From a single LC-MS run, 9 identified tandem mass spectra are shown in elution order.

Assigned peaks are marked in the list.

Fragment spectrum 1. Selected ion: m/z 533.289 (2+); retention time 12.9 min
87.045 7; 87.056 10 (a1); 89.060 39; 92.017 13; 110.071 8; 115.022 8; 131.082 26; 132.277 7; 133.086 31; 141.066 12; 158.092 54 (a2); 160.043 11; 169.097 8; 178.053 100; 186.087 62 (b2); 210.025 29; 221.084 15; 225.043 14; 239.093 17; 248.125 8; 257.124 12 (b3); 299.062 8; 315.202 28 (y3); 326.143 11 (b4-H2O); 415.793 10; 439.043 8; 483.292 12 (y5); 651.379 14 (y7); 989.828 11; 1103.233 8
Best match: NAASAPAPAPAK (highly likely, 90%)
PTMs: none

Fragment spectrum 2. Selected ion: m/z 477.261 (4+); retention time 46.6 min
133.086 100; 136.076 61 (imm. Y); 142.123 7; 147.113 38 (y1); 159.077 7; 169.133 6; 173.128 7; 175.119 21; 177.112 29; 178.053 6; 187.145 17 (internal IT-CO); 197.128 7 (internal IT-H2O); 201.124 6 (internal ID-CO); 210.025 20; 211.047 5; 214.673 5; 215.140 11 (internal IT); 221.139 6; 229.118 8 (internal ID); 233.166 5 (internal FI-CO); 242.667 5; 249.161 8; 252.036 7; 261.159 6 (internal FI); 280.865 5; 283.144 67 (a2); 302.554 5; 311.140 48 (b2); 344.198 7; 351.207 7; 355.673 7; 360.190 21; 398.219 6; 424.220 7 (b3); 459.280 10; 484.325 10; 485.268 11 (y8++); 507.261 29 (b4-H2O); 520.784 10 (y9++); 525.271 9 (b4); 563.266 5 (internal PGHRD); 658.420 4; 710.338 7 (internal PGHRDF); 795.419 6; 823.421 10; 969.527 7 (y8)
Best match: FYITIIDAPGHRDFIK (highly likely, 90%)
PTMs: none

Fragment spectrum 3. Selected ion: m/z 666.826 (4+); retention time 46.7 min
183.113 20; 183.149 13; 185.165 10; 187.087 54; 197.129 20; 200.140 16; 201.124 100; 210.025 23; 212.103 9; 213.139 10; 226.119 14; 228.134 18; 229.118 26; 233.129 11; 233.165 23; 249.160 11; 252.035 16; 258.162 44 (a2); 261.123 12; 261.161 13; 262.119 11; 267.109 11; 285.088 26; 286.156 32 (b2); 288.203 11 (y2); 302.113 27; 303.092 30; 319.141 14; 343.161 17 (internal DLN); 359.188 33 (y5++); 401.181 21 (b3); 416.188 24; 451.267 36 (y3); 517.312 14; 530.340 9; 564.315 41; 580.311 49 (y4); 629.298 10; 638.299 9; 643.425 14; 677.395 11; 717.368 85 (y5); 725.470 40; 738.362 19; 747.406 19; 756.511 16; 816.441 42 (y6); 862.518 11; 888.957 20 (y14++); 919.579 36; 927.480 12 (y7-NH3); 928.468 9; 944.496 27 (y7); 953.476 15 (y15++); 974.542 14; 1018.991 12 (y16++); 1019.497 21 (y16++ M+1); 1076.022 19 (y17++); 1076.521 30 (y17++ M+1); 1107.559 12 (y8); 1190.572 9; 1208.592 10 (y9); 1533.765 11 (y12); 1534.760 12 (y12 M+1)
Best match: VWDLNMESRPVETYQVHEYLR (almost certain, 99%)
PTMs: none

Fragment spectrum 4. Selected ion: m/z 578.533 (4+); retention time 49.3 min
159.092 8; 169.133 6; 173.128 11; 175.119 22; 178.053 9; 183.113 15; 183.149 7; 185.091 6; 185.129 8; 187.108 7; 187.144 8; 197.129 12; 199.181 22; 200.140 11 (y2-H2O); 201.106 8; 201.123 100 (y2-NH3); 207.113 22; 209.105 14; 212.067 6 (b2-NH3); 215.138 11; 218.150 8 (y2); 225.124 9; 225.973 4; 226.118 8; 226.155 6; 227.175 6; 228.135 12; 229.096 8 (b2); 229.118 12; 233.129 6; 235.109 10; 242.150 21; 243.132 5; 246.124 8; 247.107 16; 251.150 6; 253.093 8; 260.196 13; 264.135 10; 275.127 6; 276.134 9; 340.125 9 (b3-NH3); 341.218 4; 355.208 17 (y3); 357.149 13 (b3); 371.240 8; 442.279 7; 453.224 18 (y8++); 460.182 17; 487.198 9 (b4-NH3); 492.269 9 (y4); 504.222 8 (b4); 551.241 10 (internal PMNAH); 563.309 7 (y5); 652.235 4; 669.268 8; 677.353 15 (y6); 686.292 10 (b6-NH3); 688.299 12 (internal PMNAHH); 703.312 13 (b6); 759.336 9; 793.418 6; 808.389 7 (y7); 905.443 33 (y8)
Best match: NNQFQALLQYADPMNAHHAK (almost certain, 99%)
PTMs: none

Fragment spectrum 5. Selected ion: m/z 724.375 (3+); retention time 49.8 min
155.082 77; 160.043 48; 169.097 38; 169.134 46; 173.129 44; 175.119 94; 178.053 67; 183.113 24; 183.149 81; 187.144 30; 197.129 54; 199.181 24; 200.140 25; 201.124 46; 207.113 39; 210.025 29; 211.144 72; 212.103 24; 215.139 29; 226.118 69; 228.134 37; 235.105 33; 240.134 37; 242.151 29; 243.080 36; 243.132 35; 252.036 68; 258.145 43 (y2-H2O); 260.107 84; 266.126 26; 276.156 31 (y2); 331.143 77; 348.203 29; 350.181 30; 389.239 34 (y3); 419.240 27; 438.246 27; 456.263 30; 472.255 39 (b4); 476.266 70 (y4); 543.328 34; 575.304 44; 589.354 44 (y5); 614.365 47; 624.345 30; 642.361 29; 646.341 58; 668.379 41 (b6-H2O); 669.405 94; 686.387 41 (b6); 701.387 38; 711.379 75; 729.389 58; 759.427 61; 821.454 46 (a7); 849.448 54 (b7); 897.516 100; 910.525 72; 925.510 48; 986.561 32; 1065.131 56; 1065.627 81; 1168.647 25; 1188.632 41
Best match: VRTDITYPAGFM[Oxidation]DVISIEK (highly likely, 90%)
PTMs: oxidation on M12

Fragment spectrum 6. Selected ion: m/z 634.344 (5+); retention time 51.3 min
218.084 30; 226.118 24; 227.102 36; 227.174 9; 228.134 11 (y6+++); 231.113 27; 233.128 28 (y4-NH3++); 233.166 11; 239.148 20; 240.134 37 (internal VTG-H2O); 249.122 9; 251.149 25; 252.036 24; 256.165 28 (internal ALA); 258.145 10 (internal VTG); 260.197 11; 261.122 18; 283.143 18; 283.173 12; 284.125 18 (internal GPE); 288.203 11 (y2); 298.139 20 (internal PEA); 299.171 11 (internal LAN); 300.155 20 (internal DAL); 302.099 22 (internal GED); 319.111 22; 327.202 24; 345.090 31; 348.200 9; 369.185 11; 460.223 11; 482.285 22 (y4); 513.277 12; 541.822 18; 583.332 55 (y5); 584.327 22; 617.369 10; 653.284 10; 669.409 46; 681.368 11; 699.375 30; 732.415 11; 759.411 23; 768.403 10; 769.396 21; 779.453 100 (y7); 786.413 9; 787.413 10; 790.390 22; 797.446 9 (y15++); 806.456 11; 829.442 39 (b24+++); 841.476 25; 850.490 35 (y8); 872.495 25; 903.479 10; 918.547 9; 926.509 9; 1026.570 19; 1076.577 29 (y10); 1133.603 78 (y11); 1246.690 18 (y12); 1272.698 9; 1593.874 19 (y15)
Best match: SIFGEDALANVSIEKPIHLGPEAPVTGHIR (highly likely, 90%)
PTMs: none

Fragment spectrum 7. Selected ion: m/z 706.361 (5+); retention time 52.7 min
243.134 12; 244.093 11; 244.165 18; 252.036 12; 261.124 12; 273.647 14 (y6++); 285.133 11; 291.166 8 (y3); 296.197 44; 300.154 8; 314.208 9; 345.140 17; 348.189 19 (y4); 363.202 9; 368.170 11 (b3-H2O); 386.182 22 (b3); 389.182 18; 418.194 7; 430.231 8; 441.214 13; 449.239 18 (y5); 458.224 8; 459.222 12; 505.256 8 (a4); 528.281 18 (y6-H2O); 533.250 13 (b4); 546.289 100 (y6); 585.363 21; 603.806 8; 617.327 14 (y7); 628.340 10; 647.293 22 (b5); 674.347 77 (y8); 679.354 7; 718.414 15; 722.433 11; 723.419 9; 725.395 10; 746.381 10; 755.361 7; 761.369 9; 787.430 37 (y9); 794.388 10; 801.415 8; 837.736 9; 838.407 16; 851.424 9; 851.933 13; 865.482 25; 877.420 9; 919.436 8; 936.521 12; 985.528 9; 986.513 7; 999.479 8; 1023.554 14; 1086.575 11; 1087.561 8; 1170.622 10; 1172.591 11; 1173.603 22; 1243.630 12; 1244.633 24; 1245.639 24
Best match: FTHFNPVQTQIFHTLYHTDSNVLLGAPTGSGK (highly likely, 90%)
PTMs: none

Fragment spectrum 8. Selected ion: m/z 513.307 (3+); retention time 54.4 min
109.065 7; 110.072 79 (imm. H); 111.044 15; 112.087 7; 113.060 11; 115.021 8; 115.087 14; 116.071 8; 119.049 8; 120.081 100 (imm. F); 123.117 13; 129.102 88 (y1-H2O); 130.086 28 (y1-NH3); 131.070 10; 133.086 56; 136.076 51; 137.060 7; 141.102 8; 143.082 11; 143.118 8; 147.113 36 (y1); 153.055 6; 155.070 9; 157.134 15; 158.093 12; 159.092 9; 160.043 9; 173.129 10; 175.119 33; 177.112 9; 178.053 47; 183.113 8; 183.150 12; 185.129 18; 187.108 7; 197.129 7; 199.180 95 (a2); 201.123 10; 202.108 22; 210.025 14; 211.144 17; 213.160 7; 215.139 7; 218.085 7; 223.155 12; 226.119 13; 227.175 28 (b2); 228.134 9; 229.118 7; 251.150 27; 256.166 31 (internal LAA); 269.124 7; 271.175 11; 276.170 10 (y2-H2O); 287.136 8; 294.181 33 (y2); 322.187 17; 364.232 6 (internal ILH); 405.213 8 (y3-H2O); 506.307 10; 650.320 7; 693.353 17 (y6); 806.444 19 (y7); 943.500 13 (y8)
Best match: ILAAILHLGNVEFK (highly likely, 90%)
PTMs: none

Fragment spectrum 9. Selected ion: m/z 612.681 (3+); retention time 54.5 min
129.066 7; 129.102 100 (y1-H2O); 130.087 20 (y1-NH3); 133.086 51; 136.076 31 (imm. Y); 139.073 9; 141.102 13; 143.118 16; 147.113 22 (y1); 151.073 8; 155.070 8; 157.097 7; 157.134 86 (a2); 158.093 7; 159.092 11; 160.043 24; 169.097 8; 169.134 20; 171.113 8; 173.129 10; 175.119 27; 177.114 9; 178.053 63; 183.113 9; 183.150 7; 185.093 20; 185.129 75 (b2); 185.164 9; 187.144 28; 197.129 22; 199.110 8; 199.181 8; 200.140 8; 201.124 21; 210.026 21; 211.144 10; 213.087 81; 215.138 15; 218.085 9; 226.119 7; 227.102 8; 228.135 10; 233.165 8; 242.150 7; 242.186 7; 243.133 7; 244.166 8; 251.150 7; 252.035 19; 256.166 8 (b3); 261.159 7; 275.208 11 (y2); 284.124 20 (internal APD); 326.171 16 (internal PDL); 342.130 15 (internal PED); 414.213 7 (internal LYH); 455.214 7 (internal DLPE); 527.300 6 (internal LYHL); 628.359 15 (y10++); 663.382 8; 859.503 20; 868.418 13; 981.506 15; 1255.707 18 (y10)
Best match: ALAPDLPEDLYHLIKK (highly likely, 90%)
PTMs: none

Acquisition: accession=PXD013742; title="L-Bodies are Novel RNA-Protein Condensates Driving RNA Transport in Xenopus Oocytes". This sample is of Xenopus laevis origin. Experimental condition: material: oocyte lysate, cross-linked, size-exclusion void-volume fractions; time: stage II oocyte. Protease: trypsin. The mass spectrometer was Q Exactive.